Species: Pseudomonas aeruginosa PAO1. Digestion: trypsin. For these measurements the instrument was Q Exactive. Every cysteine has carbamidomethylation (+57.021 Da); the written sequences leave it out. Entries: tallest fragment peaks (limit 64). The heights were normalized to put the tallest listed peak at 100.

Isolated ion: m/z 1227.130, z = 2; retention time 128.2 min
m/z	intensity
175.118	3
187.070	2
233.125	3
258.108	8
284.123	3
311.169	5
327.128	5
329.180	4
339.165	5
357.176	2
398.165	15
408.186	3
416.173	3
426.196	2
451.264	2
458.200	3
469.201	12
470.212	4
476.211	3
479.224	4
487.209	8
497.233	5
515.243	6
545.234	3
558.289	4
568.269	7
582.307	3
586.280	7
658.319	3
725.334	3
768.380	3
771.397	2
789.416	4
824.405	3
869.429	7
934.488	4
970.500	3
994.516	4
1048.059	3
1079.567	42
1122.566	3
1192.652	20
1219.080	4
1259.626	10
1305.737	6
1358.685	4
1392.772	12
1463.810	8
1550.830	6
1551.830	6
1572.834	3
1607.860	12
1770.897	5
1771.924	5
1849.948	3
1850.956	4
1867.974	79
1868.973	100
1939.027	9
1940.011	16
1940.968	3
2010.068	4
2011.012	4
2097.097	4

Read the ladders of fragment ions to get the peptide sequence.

Taking the precursor at m/z 1227.130 with its charge of 2+, we get a neutral mass of 2452.245 Da.

From the C-terminus, the y series, with water plus one proton (19.018) as its origin:
y1 175.118: +156.100 = R
y3 451.264: +276.146 = a gap that could be L/I + Y
y4 582.307: +131.043 = M
y5 768.380: +186.073 = W
y6 869.429: +101.049 = T
y8 1079.567: +210.138 = a gap that could be L/I + P
y9 1192.652: +113.085 = L/I
y10 1305.737: +113.085 = L/I
y11 1392.772: +87.035 = S
y12 1463.810: +71.038 = A
y13 1550.830: +87.020 = S
y14 1607.860: +57.030 = G
y16 1867.974: +260.114 = a gap that could be L/I + M(+15.99), or P + Y
y17 1939.027: +71.053 = A
y18 2010.068: +71.041 = A
y19 2097.097: +87.029 = S
Gap between the last y ion and the whole peptide (MH+): 356.16 = unidentified residues

b ladder (N-terminus first), start = proton (1.007):
b? 187.070: +186.063 = a gap that could be W, or A + D, or E + G
b? 258.108: +71.038 = A
b? 357.176: +99.068 = V
b? 515.243: +158.067 = a gap that could be A + S, or G + T
b? 586.280: +71.037 = A

What the steps support is <gap 186.063>AVSAA<gap 260.114>GSASLL<gap 210.138>TWM<gap 276.146>R; they leave the rest open. I and L are not distinguished.

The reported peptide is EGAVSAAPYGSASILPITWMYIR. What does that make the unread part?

EG accounts for the 186.063 gap (calc. 186.064).
PY accounts for the 260.114 gap (calc. 260.116).
PI accounts for the 210.138 gap (calc. 210.137).
YI accounts for the 276.146 gap (calc. 276.147).
Total: 2452.246 Da calculated, 2452.245 Da from the precursor.

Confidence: very strong, 99%
Labelled peaks: 1868.97 (y16 isotope), 1867.97 (y16), 1079.57 (y8), 1192.65 (y9), 1392.77 (y11), 1607.86 (y14), 1939.03 (y17), 258.11 (b3), 1463.81 (y12), 586.28 (b7), 568.27 (b7-H2O), 869.43 (y6), 1551.83 (y13 isotope), 1305.74 (y10), 1550.83 (y13), 515.24 (b6), 497.23 (b6-H2O), 1770.90 (y15), 339.17 (b4-H2O), 1850.96 (y16-NH3), 2097.10 (y19), 934.49 (y16²⁺), 2010.07 (y18), 329.18 (a4), 558.29 (a7), 175.12 (y1), 476.21 (int. PYGSA), 768.38 (y5), 1849.95 (y16-H2O), 582.31 (y4), 357.18 (b4), 451.26 (y3), 187.07 (b2), 426.20 (b5-H2O)
Likely interfering peptide: TFGGEFNETLVHQAVVAYMAGGR (2+, m/z 1227.60): 725.33 (y7), 824.41 (y8), 994.52 (y10), 1122.57 (y11), 1259.63 (y12), 1572.83 (y15)